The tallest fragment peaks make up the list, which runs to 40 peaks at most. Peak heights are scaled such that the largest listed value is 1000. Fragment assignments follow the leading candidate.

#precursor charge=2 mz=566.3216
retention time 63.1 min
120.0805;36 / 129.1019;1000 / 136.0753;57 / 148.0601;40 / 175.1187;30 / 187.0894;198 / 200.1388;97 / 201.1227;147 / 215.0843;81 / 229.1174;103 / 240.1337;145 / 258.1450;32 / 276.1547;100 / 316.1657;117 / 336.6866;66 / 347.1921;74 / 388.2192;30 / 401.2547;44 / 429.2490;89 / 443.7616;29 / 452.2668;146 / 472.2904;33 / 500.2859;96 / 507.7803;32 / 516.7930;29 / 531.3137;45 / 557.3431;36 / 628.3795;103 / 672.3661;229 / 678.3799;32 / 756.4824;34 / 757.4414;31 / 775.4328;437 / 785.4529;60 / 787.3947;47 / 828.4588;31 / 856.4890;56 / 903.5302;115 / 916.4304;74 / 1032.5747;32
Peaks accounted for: y1 +E = 148.0601; y2 +K = 276.1547; y3 +A = 347.1921; y5 +AI = 531.3137; y6 +F = 678.3799; y7 +P = 775.4328; y7++ = 388.2192; y8 +K = 903.5302; y8++ = 452.2668; y9 +E = 1032.5747; y9++ = 516.7930; b2 +VE = 229.1174; b6 = 672.3661; b6++ = 336.6866; b7 +I = 785.4529; b8 +A = 856.4890; y2-H2O = 258.1450; y9-H2O++ = 507.7803; a2 = 201.1227; AK internal = 200.1388; PFA internal = 316.1657; PFAI internal = 429.2490; PFAIA internal = 500.2859; PFAIAK internal = 628.3795; imm. F = 120.0805
Likeliest peptide: VEKPFAIAKE - 99%
Theoretical neutral mass: 1130.6336 Da | Error: -4.3 ppm | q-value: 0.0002 | Species: Cricetulus griseus | Precursor neutral mass: 1130.629 Da | Termini: one end was not made by the enzyme | Order taken from the database: none

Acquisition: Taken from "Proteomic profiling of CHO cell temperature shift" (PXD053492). The origin of the sample is Cricetulus griseus. Sample details: strain: CHO-K1 (monoclonal antibody producing); material: cells; medium: SFM-II; treatment: temperature shift to 31 °C. The digestion used trypsin. These are HCD spectra acquired on Orbitrap Eclipse.